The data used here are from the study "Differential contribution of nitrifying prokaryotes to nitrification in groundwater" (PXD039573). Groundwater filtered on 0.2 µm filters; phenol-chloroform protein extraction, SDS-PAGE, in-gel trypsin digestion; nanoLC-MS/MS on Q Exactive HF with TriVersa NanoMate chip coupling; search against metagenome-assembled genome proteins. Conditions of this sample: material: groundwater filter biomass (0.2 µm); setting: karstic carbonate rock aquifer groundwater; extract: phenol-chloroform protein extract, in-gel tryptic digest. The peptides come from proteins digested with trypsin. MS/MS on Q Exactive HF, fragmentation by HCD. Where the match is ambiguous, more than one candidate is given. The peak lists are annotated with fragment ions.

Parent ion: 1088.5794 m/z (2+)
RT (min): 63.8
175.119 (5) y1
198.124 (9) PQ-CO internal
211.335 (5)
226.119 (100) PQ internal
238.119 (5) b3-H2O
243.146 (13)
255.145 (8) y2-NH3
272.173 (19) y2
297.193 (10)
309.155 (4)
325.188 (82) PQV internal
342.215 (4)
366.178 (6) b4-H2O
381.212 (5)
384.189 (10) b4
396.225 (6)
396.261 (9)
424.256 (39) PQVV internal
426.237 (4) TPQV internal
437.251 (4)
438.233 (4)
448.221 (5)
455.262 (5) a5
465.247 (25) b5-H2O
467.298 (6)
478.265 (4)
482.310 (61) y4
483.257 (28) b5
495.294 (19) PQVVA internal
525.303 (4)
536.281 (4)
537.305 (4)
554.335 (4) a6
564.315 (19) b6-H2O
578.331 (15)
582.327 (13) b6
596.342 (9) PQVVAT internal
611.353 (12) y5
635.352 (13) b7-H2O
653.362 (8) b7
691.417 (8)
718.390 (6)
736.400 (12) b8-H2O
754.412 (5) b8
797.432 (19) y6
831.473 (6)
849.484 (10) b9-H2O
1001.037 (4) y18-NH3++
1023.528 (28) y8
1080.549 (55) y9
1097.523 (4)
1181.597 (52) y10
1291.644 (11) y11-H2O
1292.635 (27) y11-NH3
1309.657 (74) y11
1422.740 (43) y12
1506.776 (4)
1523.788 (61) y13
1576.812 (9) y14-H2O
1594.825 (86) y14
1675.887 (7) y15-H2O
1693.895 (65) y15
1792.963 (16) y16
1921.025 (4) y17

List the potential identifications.
GTPQVVATIQTGPEWEPLPR
Est. probability: 0.99
Other possibilities: -

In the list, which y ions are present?
y1, y2, y4, y5, y6, y8, y9, y10, y11, y12, y13, y14, y15, y16 and y17.